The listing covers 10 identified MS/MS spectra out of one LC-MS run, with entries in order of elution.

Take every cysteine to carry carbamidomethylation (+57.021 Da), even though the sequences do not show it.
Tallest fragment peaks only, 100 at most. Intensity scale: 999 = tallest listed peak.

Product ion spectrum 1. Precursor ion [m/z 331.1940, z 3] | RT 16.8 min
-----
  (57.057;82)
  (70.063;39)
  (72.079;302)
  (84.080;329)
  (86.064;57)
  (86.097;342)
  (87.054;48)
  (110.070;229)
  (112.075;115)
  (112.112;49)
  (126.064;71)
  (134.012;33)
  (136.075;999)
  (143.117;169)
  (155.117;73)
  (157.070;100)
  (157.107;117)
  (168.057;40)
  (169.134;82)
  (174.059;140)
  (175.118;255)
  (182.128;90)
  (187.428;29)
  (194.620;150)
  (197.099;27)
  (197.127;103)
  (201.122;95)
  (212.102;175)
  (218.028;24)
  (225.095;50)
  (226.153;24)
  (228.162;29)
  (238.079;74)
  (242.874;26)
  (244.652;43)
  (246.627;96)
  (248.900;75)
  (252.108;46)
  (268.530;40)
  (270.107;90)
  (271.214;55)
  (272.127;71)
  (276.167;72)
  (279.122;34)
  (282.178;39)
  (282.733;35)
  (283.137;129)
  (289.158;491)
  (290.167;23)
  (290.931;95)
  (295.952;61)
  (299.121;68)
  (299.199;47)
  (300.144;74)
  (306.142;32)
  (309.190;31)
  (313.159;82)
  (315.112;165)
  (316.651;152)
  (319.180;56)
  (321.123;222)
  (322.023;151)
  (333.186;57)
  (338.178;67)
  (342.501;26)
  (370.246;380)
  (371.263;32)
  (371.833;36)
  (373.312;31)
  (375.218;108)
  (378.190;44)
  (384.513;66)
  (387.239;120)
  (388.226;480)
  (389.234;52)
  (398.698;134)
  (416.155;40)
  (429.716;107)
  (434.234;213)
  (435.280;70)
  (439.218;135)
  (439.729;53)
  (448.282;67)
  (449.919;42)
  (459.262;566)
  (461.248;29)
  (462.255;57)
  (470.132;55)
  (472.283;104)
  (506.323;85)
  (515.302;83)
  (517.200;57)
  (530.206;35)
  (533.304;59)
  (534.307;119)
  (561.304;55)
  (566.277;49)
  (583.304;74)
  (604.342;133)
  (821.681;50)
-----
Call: KAVAYAVNR (prob. 98%)
Modified residues: none; Monoisotopic mass: 990.5611 Da; Bond coverage: 5 of 8
Fragment matches:
immonium Y 136.075
y4 459.262
y2 289.158
y3 388.226
b4 370.246
immonium K-NH3 84.080
immonium V 72.079
y1 175.118
y3++ 194.620
b6 604.342
y1-H2O 157.107
b2-H2O 182.128
b5-H2O 515.302
b5 533.304
a3 271.214
immonium N 87.054
b3-NH3 282.178
int. AYA 306.142

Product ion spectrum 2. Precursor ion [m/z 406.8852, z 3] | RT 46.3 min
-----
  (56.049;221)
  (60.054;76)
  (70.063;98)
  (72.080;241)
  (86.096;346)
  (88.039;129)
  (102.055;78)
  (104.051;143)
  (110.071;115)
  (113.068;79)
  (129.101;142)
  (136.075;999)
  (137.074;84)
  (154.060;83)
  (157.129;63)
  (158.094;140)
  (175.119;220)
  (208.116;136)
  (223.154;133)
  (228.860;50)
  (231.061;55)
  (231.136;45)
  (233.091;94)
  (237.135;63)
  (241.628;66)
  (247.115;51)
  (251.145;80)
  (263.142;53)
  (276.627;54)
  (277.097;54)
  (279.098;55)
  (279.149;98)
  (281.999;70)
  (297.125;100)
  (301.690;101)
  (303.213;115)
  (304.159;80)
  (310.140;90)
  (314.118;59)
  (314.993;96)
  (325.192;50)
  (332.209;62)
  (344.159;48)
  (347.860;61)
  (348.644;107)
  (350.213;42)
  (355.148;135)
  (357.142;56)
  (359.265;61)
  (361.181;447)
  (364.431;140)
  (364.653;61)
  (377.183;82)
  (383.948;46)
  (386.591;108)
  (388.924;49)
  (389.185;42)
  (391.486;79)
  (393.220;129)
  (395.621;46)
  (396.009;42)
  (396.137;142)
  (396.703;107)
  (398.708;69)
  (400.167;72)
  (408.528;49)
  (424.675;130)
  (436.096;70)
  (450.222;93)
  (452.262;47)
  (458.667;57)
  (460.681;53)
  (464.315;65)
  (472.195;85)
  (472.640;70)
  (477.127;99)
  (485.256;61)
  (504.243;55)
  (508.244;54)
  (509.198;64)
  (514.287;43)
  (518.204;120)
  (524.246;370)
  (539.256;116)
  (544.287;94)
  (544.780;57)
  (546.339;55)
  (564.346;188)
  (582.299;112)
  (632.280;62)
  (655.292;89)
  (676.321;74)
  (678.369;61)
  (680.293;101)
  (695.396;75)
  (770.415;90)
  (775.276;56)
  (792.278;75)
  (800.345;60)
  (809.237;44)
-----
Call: IVHLTMYGER (prob. 99%)
Modified residues: none; Monoisotopic mass: 1217.6227 Da; Bond coverage: 6 of 9
Fragment matches:
immonium Y 136.075
y3 361.181
y4 524.246
immonium L/I 86.096
immonium V 72.080
y1 175.119
b5 564.346
immonium M 104.051
y1-NH3 158.094
immonium H 110.071
y5 655.292
y2 304.159
immonium E 102.055
b6 695.396
b3-H2O 332.209
b5-H2O 546.339
y3-NH3 344.159
b3 350.213

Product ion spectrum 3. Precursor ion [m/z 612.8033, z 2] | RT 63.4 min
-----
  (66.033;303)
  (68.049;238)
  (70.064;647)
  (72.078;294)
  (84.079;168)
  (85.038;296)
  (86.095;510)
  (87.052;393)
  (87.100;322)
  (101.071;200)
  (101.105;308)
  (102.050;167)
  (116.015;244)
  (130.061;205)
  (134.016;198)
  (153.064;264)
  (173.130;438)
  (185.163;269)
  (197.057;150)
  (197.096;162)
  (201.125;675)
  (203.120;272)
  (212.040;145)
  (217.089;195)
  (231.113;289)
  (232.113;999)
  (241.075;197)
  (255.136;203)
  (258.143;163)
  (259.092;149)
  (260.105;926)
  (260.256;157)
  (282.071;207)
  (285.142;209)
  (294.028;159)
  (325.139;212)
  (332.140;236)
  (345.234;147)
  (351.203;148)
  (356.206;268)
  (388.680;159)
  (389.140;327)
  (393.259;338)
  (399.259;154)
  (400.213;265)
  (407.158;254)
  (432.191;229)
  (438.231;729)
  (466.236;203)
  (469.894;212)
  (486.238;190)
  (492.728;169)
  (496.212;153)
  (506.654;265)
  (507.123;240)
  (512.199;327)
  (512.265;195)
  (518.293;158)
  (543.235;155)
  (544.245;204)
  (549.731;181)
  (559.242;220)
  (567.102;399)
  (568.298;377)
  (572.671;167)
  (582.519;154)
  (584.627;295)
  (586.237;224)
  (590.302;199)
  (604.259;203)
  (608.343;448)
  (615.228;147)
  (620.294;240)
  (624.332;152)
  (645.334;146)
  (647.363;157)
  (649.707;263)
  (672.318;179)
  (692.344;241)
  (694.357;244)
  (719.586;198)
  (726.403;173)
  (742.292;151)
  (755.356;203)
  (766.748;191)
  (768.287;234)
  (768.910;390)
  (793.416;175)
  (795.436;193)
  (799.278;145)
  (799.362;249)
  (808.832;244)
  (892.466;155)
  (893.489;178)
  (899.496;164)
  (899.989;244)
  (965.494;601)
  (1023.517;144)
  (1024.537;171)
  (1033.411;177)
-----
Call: CVEDLGLSGFK (prob. 90%)
Modified residues: only the fixed ones; Monoisotopic mass: 1223.5856 Da; Bond coverage: 4 of 10
Fragment matches:
a2 232.113
b2 260.105
y4 438.231
y9 965.494
immonium L/I 86.095
y6 608.343
immonium V 72.078
y3 351.203

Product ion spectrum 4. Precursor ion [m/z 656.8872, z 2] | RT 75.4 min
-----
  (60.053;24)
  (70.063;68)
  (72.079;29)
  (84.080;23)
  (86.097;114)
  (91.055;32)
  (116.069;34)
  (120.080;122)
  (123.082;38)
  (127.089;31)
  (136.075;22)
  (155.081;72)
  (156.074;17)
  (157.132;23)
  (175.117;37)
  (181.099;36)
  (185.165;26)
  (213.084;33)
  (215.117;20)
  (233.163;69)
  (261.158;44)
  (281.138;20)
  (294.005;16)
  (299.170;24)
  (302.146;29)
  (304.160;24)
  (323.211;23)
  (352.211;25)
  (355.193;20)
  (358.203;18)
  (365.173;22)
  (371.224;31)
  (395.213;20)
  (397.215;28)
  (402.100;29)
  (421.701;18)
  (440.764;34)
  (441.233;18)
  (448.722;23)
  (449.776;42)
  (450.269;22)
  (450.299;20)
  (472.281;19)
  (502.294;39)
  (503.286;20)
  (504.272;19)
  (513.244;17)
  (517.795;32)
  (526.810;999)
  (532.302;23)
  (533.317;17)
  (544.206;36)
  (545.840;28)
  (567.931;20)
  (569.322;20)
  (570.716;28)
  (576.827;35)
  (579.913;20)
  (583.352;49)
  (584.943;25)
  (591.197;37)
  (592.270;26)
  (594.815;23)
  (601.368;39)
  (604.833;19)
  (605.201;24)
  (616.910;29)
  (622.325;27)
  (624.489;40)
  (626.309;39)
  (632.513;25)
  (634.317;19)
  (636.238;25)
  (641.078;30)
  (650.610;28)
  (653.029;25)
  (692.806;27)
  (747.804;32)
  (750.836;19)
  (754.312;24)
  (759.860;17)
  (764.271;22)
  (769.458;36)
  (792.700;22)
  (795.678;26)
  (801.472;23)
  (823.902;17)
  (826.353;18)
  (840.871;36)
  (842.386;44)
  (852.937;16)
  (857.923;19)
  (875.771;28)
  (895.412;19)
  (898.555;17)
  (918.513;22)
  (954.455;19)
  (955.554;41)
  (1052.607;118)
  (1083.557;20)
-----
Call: FLPGPVTVVVER (prob. 99%)
Modified residues: none; Monoisotopic mass: 1311.7551 Da; Bond coverage: 9 of 11
Fragment matches:
y10++ 526.810
immonium F 120.080
y10 1052.607
immonium L/I 86.097
int. PG 155.081
a2 233.163
immonium P 70.063
y11++ 583.352
b2 261.158
y8++ 449.776
y9 955.554
y4 502.294
y5 601.368
y1 175.117
y8-H2O++ 440.764
y10-H2O++ 517.795
immonium V 72.079
y2 304.160
y7 801.472

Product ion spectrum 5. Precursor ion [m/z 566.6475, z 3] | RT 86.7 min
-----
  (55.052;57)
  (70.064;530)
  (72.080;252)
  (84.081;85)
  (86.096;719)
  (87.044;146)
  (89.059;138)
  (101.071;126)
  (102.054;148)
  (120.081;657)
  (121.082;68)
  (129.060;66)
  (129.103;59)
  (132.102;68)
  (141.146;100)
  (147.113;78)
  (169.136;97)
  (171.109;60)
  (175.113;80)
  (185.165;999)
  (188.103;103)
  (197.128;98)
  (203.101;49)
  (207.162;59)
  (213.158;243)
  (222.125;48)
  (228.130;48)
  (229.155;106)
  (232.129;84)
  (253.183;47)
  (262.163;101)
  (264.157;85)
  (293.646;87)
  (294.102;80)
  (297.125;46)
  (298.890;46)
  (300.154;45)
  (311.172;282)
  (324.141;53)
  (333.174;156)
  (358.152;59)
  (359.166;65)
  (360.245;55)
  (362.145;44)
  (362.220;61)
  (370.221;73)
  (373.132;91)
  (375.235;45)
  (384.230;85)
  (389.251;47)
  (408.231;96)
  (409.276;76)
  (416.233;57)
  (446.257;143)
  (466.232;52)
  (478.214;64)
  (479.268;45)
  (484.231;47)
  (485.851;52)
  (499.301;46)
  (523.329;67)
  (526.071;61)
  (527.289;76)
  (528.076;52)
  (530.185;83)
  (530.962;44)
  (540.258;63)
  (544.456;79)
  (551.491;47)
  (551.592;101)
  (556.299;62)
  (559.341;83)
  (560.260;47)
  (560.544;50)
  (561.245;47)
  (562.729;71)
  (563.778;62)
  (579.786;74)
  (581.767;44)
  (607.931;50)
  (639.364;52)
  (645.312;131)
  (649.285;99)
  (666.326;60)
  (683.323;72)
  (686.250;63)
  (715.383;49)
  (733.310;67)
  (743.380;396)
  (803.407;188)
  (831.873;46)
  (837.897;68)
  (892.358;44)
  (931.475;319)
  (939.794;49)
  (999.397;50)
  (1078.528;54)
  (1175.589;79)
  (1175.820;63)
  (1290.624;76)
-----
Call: VIPVNPFQDEILGEK (prob. 99%)
Modified residues: none; Monoisotopic mass: 1696.9036 Da; Bond coverage: 10 of 14
Fragment matches:
a2 185.165
immonium L/I 86.096
immonium F 120.081
immonium P 70.064
y13++ 743.380
y8 931.475
int. PVN 311.172
immonium V 72.080
b2 213.158
y7 803.407
y3 333.174
immonium E 102.054
y4 446.257
y11++ 645.312
immonium Q 101.071
int. PV 197.128
int. QDE 373.132
immonium K-NH3 84.081
y5 559.341
y10 1175.589
y1 147.113
b4 409.276
y10-NH3++ 579.786
b5 523.329
int. NPF 359.166
int. LG 171.109
y9 1078.528
y8++ 466.232
int. LGE 300.154

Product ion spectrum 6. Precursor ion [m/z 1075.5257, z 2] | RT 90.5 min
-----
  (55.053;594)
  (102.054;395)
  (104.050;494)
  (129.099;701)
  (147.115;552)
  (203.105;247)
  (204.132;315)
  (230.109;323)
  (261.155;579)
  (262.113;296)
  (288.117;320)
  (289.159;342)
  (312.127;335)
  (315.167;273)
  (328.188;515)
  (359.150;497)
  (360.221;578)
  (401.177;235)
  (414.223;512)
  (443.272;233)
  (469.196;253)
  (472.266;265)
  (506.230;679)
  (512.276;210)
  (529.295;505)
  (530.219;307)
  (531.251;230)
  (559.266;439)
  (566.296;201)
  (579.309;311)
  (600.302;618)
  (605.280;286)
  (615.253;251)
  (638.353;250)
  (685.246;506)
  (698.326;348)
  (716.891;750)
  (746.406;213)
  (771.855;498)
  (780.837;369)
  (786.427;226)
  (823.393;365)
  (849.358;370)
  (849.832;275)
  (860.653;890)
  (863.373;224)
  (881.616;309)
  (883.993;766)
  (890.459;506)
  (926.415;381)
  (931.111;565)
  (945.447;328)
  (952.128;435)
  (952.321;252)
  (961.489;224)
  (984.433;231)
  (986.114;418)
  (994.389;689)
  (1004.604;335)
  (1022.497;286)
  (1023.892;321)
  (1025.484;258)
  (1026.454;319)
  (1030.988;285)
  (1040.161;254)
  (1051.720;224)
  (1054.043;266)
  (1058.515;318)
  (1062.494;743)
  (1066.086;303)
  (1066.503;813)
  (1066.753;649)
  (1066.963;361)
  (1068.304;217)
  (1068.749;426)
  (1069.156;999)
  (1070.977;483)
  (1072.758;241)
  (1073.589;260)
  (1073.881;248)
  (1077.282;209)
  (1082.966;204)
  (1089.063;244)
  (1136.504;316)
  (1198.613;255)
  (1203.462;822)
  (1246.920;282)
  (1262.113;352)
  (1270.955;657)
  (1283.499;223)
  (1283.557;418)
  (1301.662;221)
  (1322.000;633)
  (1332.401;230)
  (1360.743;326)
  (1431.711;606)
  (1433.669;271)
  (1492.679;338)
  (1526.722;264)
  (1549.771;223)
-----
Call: TQEFVDELDDKLDEIVNK (prob. 90%)
Modified residues: none; Monoisotopic mass: 2149.0427 Da; Bond coverage: 10 of 17
Fragment matches:
p-H2O++ 1066.503
b4 506.230
y2 261.155
y3 360.221
y1 147.115
b3 359.150
immonium E 102.054
b7 849.358
b16++ 945.447
b2 230.109
b5 605.280
b12 1433.669
y9 1073.589
y11 1301.662

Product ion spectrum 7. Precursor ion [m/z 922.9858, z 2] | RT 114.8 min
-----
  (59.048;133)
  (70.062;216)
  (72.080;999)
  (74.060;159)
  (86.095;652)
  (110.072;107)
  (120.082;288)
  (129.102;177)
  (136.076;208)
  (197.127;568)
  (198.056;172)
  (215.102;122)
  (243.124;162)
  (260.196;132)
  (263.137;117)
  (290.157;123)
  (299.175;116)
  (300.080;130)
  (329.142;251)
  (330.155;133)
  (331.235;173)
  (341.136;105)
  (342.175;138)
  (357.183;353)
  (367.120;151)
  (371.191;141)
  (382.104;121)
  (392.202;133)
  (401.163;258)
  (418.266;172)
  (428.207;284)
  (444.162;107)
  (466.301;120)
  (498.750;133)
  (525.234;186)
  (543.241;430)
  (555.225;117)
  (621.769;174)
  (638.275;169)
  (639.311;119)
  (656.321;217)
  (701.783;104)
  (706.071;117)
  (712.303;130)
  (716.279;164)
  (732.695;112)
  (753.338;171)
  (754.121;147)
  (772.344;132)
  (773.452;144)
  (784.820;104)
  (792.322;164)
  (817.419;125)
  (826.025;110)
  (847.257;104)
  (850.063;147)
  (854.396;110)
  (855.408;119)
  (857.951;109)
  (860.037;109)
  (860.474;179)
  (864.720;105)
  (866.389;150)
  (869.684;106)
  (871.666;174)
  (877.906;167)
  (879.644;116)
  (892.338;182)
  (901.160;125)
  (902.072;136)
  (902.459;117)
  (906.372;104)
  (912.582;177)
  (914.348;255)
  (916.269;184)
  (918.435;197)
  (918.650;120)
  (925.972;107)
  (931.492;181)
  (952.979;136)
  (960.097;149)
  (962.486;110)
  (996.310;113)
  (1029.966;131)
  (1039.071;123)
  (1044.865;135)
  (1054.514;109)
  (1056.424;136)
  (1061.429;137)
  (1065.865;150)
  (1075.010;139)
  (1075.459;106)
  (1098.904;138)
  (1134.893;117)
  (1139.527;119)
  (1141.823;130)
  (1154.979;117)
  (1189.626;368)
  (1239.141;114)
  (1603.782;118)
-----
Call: AAVDADIDTIEEALSALK (prob. 99%)
Modified residues: none; Monoisotopic mass: 1843.9415 Da; Bond coverage: 9 of 17
Fragment matches:
immonium V 72.080
immonium L/I 86.095
b6 543.241
y11 1189.626
b4 357.183
b5 428.207
int. VDAD 401.163
b7 656.321
b6-H2O 525.234
y8 860.474
y1-H2O 129.102
y3 331.235
y4 418.266
b8-H2O 753.338
immonium T 74.060
y2 260.196
y15 1603.782
b9-H2O 854.396

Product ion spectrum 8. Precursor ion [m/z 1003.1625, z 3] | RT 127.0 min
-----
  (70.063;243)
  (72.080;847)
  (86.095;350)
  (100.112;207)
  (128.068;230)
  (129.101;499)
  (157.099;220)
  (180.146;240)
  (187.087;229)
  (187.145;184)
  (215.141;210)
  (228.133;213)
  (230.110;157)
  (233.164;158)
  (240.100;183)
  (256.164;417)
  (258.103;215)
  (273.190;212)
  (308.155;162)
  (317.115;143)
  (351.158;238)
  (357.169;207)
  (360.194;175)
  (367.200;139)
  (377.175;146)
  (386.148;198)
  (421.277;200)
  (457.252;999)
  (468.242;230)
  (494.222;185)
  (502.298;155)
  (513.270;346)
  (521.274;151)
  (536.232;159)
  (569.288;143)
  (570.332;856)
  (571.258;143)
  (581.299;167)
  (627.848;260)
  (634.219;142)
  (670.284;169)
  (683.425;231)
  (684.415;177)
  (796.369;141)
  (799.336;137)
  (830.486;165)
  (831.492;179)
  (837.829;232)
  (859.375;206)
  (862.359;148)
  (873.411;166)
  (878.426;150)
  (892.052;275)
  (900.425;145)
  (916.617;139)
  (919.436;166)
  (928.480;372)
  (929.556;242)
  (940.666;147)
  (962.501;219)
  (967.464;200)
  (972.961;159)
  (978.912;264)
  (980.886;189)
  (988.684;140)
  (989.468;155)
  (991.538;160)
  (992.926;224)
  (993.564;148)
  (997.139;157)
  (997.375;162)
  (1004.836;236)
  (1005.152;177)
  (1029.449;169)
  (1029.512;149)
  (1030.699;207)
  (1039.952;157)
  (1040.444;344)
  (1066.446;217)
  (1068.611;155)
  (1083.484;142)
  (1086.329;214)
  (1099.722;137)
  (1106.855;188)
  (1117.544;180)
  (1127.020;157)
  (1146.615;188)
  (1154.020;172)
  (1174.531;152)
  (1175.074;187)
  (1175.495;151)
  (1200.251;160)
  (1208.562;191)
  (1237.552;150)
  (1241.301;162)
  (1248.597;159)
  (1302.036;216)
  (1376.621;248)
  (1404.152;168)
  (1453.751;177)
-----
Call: GVVQEFDMFVTHVESEDEVFIIPNAR (prob. 90%)
Modified residues: none; Monoisotopic mass: 3006.4433 Da; Bond coverage: 10 of 25
Fragment matches:
y4 457.252
y5 570.332
immonium V 72.080
a2 129.101
b3 256.164
y16++ 928.480
immonium L/I 86.095
b5 513.270
immonium P 70.063
y8 929.556
y6 683.425
b2 157.099
y3 360.194
b20-H2O++ 1154.020
y7 830.486
p-H2O+++ 997.139
b18++ 1039.952
b4-NH3 367.200

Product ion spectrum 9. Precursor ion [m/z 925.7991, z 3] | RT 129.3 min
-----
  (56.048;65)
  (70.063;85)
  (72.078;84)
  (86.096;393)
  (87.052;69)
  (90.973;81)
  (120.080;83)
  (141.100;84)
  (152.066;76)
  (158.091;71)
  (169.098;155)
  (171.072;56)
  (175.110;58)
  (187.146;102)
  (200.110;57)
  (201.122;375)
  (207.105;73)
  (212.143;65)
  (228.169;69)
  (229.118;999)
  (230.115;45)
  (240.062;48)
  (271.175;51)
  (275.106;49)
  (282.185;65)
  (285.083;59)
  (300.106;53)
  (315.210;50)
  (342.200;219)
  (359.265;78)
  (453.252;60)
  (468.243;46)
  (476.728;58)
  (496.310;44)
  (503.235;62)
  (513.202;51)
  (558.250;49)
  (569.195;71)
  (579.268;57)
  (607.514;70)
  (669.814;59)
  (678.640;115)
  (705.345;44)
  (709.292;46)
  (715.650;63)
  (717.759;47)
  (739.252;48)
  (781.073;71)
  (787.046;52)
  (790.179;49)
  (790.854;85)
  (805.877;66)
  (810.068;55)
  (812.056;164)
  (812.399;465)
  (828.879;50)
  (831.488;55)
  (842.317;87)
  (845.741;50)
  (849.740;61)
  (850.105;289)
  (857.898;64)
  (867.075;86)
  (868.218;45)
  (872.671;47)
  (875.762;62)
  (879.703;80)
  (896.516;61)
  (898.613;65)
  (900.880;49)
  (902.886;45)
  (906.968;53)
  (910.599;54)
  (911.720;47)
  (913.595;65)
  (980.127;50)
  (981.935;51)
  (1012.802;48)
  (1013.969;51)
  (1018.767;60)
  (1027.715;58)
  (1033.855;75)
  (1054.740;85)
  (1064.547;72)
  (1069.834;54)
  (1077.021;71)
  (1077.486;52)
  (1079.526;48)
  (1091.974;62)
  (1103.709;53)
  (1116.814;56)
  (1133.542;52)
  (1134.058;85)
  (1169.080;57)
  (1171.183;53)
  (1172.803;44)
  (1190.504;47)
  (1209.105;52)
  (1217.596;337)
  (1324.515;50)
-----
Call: DLLPALETLAESLGDKEDEFDDIVK (prob. 90%)
Modified residues: none; Monoisotopic mass: 2774.3750 Da; Bond coverage: 6 of 24
Fragment matches:
b2 229.118
immonium L/I 86.096
a2 201.122
y22++ 1217.596
b3 342.200
immonium P 70.063
immonium V 72.078
immonium F 120.080
y3 359.265
y19++ 1077.021
y2-H2O 228.169
y21++ 1169.080
y20++ 1133.542
y22-NH3++ 1209.105

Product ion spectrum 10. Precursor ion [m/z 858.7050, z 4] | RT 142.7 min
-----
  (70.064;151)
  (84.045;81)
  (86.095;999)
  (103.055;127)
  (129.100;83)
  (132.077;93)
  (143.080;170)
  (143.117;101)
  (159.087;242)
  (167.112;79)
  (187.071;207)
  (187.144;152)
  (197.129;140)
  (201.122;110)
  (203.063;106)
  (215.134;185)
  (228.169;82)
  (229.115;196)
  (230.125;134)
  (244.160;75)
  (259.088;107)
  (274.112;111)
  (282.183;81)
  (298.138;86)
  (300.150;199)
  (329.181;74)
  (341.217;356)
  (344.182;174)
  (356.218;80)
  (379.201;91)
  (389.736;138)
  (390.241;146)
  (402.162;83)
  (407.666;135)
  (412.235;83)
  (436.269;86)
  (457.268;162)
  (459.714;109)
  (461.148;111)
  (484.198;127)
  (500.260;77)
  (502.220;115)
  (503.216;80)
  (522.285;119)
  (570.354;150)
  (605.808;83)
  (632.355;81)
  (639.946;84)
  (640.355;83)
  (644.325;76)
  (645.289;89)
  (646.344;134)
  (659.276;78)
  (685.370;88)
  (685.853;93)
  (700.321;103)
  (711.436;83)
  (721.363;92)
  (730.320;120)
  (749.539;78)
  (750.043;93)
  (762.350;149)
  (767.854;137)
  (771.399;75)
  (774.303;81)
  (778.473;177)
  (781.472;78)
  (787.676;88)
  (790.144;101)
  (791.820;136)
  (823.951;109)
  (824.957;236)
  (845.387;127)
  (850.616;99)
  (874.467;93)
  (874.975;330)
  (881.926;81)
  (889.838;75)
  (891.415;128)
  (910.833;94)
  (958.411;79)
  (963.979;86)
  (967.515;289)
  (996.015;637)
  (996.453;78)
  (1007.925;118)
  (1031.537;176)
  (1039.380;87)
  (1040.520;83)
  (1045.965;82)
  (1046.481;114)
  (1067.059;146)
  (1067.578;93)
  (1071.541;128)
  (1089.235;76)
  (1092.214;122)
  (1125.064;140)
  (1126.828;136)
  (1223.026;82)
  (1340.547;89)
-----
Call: LTELLDIDSALDAAGWTGDVLHEFAPLLNPPK (prob. 90%)
Modified residues: none; Monoisotopic mass: 3430.7660 Da; Bond coverage: 14 of 31
Fragment matches:
immonium L/I 86.095
y18++ 996.015
y3 341.217
y17++ 967.515
y7 778.473
y19++ 1031.537
b3 344.182
b4 457.268
a2 187.144
immonium P 70.064
b5 570.354
y20++ 1067.059
b2-H2O 197.129
b10 1071.541
y15++ 823.951
y16++ 874.467
y21+++ 750.043
b6 685.370
y1-H2O 129.100
int. APL 282.183
immonium E-H2O 84.045
int. ELL 356.218

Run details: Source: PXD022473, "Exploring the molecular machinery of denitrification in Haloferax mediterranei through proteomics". Species sampled: Haloferax mediterranei ATCC 33500. Recorded for this sample: strain: R-4 (ATCC 33500); material: membrane fraction (detergent micelles); genotype: wild type; treatment: anaerobic with 50 mM nitrate (denitrifying); time: 6 days anaerobic incubation; medium: 20% salt water with 0.5% yeast extract; extract: Triton X-100 solubilised membrane proteins; method: reversed-phase peptide LC, positive ESI QTOF, Auto MS/MS. Proteolysis was carried out with trypsin. Fragmentation by CID.